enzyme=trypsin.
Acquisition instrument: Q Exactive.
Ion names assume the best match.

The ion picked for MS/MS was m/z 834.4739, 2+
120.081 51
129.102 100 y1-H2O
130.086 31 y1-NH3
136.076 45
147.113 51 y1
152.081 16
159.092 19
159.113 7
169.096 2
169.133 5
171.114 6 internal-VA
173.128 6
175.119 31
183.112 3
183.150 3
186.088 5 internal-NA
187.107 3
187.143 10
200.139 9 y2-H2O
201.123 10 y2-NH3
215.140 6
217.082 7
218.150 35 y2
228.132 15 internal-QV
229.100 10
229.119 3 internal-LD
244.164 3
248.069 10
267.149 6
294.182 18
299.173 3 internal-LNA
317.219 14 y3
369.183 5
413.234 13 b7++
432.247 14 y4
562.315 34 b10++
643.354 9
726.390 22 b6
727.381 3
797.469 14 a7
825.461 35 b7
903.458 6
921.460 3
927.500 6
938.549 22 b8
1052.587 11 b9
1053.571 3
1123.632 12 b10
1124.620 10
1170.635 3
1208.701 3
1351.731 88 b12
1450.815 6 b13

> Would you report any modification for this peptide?
No modification to report.

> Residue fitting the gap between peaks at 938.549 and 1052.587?
The gap is 114.038, which matches asparagine (N), residue mass 114.043.

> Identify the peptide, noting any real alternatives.
AREQLQVLNALDVAK, confident, 99%

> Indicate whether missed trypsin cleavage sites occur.
No cut occurred after R2, so the count is 1.

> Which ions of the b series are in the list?
b6, b7, b8, b9, b10, b12 and b13.

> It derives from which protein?
Inorganic phosphate transporter 1-4 (PHT1-4, Q96303), residues 2 to 16.